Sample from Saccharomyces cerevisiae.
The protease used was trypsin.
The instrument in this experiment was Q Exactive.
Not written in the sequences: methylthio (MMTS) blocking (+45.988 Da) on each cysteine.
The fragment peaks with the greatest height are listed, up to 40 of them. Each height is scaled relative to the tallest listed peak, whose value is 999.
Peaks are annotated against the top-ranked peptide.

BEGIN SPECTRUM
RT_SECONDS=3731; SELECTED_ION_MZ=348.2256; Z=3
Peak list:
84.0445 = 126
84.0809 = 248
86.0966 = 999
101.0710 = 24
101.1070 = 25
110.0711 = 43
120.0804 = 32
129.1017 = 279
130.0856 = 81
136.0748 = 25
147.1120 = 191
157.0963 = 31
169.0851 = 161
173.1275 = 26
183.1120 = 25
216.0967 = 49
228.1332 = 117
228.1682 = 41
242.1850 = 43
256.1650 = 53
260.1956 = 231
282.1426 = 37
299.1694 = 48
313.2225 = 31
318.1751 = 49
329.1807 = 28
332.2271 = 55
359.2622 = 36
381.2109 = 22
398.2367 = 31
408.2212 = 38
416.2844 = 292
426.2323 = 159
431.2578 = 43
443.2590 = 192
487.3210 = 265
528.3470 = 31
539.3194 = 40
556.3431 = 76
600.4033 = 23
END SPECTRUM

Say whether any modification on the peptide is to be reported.
No.

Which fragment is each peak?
{"y1": 147.1120, "y2": 260.1956, "y3": 359.2622, "y4": 416.2844, "y5": 487.3210, "y6": 600.4033, "b2": 228.1682, "b4": 443.2590, "b5": 556.3431, "y1-H2O": 129.1017, "y1-NH3": 130.0856, "y2-H2O": 242.1850, "b4-NH3": 426.2323, "b5-NH3": 539.3194, "a1": 101.1070, "a5": 528.3470, "int. GV": 157.0963, "int. SQ": 216.0967, "int. AGV": 228.1332, "int. SQI": 329.1807, "imm. Q-NH3": 84.0445, "imm. K-NH3": 84.0809, "imm. L/I": 86.0966, "imm. Q": 101.0710}

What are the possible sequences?
KVSQIAGVLK
Confidence: 0.99
Runners-up: none found

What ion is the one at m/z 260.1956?
The peak at m/z 260.1956 belongs to y2, i.e. the last 2 residues (LK), charge 1+.

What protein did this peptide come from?
Acetyl-coenzyme A synthetase 2 (ACS2, P52910), residues 131 to 140.